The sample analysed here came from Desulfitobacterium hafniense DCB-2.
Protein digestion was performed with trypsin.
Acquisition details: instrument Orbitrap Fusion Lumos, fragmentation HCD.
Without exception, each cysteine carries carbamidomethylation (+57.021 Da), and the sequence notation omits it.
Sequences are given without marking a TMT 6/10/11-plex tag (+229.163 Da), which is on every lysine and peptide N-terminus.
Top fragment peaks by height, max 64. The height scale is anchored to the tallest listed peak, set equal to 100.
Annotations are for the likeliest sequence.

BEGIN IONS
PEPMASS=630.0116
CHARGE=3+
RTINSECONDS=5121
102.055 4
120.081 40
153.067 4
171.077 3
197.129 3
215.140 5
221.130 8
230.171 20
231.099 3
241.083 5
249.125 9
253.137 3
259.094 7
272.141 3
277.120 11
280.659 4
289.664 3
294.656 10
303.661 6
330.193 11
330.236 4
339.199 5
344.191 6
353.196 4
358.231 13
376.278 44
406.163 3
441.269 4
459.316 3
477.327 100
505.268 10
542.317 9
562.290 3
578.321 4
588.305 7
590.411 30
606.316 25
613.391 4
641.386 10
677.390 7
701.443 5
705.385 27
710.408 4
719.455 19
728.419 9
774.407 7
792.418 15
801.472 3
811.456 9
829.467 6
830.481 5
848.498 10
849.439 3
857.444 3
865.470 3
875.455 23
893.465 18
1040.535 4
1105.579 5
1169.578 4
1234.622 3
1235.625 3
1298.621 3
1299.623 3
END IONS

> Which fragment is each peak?
- immonium E, 102.055
- immonium F, 120.081
- internal IT-18, 197.129
- internal IT, 215.140
- internal TF-28, 221.130
- cleaved tag, 230.171
- internal EE-28, 231.099
- internal EE-18, 241.083
- internal TF, 249.125
- internal EE, 259.094
- internal FE, 277.120
- a1, 330.236
- b1, 358.231
- y1, 376.278
- internal FEE, 406.163
- b2-64, 441.269
- y2-18, 459.316
- y2, 477.327
- b2, 505.268
- b3-64, 542.317
- a3, 578.321
- b3-18, 588.305
- y3, 590.411
- b3, 606.316
- b4-64, 641.386
- a4, 677.390
- y4-18, 701.443
- b4, 705.385
- y4, 719.455
- b5-64, 728.419
- b5-18, 774.407
- b5, 792.418
- b6-64, 829.467
- y5-18, 830.481
- y5, 848.498
- a6, 865.470
- b6-18, 875.455
- b6, 893.465
- b7, 1040.535
- b8-64, 1105.579
- b8, 1169.578
- b9-64, 1234.622
- b9-64+i, 1235.625
- b9, 1298.621
- b9+i, 1299.623

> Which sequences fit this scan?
{"QM(+15.99)TVSTFEEITK": "99%"}

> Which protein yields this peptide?
Large ribosomal subunit protein uL2 (rplB, B8G1W9), residues 15 to 26.

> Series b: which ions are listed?
b1, b2, b3, b4, b5, b6, b7, b8 and b9.

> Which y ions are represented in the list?
y1, y2, y3, y4 and y5.

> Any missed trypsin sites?
None were missed.